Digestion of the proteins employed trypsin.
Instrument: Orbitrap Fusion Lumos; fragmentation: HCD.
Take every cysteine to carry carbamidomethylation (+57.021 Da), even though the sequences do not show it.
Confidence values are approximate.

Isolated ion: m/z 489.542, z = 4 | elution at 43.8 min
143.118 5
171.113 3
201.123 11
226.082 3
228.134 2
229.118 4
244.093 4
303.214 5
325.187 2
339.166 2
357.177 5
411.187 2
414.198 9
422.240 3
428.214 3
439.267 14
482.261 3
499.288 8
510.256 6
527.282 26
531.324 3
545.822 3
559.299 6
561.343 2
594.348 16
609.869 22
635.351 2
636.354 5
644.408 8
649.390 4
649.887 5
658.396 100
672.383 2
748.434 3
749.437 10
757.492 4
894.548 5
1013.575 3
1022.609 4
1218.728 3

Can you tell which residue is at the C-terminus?
The residue is lysine (K).

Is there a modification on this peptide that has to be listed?
No modification to report.

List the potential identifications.
AVENLIPPVQHILLDRK (confidence 99%)

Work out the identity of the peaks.
a2 at 143.12, b2 at 171.11, internal VE-CO at 201.12, internal EN-H2O at 226.08, internal NL at 228.13, internal VE at 229.12, internal EN at 244.09, y2 at 303.21, internal PVQ at 325.19, internal ENL-H2O at 339.17, internal ENL at 357.18, b4 at 414.20, internal PPVQ at 422.24, y11+++ at 439.27, a5 at 499.29, b5-NH3 at 510.26, b5 at 527.28, y4 at 531.32, internal PPVQH at 559.30, y9++ at 561.34, y10++ at 609.87, y5 at 644.41, y11-H2O++ at 649.39, y11-NH3++ at 649.89, y11++ at 658.40, internal PPVQHI at 672.38, y6 at 757.49, y7 at 894.55, y8 at 1022.61, y10 at 1218.73

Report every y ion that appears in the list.
y2, y4, y5, y6, y7, y8, y9, y10 and y11.

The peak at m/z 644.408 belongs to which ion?
You are looking at y5 at m/z 644.408, which corresponds to the last 5 residues (LLDRK), charge 1+.

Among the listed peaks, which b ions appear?
b2, b4 and b5.

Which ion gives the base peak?
m/z 658.396 is due to y11++, that is, the last 11 residues (PPVQHILLDRK), charge 2+.